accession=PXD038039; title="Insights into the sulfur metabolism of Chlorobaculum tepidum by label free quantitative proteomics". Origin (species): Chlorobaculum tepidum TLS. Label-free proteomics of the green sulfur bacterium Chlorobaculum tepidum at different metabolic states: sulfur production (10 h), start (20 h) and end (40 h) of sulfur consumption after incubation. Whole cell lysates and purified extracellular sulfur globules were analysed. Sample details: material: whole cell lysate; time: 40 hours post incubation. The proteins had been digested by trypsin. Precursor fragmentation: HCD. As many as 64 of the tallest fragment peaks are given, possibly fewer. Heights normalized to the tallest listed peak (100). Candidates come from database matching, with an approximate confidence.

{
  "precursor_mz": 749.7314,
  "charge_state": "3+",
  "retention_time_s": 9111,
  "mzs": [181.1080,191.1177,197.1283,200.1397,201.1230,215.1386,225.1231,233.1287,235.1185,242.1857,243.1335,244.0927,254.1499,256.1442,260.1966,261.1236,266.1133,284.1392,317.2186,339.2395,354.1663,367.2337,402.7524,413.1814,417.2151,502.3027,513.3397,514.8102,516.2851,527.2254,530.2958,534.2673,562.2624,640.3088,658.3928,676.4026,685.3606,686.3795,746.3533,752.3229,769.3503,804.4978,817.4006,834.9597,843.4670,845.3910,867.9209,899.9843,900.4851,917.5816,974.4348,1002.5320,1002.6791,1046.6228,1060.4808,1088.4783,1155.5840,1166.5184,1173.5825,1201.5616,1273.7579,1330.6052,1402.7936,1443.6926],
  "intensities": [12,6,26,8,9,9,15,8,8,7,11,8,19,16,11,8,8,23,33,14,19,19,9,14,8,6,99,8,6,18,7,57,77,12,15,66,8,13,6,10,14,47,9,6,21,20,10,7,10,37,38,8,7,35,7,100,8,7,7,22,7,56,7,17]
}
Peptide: (pyro)-QLEAHPWENIEIKYPVGIK
Estimated probability: 99%
Modified residues: cyclisation to pyroglutamate on the N-terminus
Precursor mass error: -0.5 ppm
Explained intensity: 86%
Bonds covered: 13 of 18
Protein match: 30S ribosomal protein S1 (rpsA, Q8KFN4)
Taxon: Chlorobaculum tepidum
Residues the ladder does not order: Q1-L2, A4-H5, P6-W7, P15-V16, I18-K19
Peak assignments: 197.1283 = a2 | 215.1386 = internal-LE-CO | 225.1231 = b2 | 233.1287 = internal-YP-CO | 235.1185 = internal-HP | 242.1857 = y2-H2O | 243.1335 = internal-LE | 244.0927 = internal-EN | 254.1499 = internal-PVG | 256.1442 = internal-PW-CO | 260.1966 = y2 | 261.1236 = internal-YP | 284.1392 = internal-PW | 317.2186 = y3 | 354.1663 = b3 | 367.2337 = internal-PVGI | 402.7524 = y7++ | 413.1814 = internal-PWE | 417.2151 = internal-YPVG | 502.3027 = internal-IKYP | 513.3397 = y5 | 514.8102 = y9-H2O++ | 527.2254 = internal-PWEN | 534.2673 = a5 | 562.2624 = b5 | 640.3088 = internal-PWENI | 676.4026 = y6 | 769.3503 = internal-PWENIE | 804.4978 = y7 | 817.4006 = a7 | 834.9597 = y14-NH3++ | 843.4670 = y14++ | 845.3910 = b7 | 867.9209 = b14++ | 917.5816 = y8 | 974.4348 = b8 | 1046.6228 = y9 | 1060.4808 = a9 | 1088.4783 = b9 | 1201.5616 = b10 | 1273.7579 = y11 | 1330.6052 = b11 | 1402.7936 = y12 | 1443.6926 = b12